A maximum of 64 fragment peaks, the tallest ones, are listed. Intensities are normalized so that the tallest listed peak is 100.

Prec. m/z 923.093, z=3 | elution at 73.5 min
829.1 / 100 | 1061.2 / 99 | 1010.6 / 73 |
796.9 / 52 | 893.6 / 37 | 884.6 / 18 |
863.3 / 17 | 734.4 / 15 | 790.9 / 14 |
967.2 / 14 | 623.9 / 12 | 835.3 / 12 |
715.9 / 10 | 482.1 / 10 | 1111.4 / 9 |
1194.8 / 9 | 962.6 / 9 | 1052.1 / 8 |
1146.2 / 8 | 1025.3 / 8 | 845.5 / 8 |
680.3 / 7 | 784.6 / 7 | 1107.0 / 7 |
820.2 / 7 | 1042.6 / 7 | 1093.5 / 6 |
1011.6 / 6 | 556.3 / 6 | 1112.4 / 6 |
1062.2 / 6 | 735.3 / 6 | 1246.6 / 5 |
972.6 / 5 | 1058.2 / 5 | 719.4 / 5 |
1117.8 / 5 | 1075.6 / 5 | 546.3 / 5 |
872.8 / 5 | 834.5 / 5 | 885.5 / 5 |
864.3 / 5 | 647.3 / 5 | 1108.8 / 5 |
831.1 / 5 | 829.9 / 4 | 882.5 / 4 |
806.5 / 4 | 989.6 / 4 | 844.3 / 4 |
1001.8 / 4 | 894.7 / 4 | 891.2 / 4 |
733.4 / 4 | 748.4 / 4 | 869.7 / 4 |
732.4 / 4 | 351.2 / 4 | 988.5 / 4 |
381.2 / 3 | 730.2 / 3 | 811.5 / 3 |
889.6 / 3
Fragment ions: 546.3 is y4, 734.4 is y6 +GM, 863.3 is y7 +E, 962.6 is y8 +V, 482.1 is y8^2+, 1075.6 is y9 +L, 1246.6 is y11 +GN, 623.9 is y11^2+, 680.3 is y12^2+ +L, 715.9 is y13^2+ +A, 829.1 is y15^2+ +PE, 893.6 is y16^2+ +E, 967.2 is y17^2+ +F, 1010.6 is y18^2+ +S, 1061.2 is y19^2+ +T, 1146.2 is y21^2+ +GL, 1194.8 is y22^2+ +P, 796.9 is y22^3+, 647.3 is b6, 748.4 is b7 +T, 835.3 is b8 +S, 845.5 is y7-18, 884.6 is y16-18^2+, 1052.1 is y19-18^2+, 790.9 is y22-18^3+, 1093.5 is b10-18, 1111.4 is b10 or b21^2+, 735.3 is y6 M+1, 864.3 is y7 M+1
Likeliest peptide: IC(triox)DPGLTSFEPEALGNLVEGMDFHK
ID confidence: 0.85
Close rivals: none close
PTMs: trioxidation on C2
Chemical formula: C120H183N29O42S2

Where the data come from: The study covers Mus musculus and Rattus norvegicus. Digest: trypsin. Fragmentation mode: CID. MS2 resolution: low (0.5 m/z tolerance).